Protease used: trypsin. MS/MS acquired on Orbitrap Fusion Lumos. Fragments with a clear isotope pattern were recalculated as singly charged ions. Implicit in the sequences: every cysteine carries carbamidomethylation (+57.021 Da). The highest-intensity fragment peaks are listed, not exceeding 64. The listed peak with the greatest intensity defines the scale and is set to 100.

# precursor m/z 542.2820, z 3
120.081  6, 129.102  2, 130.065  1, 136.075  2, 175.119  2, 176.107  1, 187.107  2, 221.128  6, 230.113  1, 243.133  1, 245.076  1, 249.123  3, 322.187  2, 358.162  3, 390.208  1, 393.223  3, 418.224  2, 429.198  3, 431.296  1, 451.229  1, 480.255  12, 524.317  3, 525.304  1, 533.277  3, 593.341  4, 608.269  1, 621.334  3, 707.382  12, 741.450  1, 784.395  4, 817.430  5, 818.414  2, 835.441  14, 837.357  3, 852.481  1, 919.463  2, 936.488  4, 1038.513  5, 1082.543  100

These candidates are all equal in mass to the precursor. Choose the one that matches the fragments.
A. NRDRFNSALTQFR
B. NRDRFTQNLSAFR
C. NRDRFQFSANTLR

B. A count of matched b and y ions gives 3 for A, 9 for B and 2 for C.

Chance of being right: 99%
Labelled peaks: 120.081 -> Imm-F, 175.119 -> y1, 322.187 -> y2, 393.223 -> y3, 418.224 -> y7^2, 480.255 -> y4, 533.277 -> y9-H2O^2, 593.341 -> y5, 707.382 -> y6, 817.430 -> y7-H2O, 818.414 -> y7-NH3, 835.441 -> y7, 919.463 -> y8-NH3, 936.488 -> y8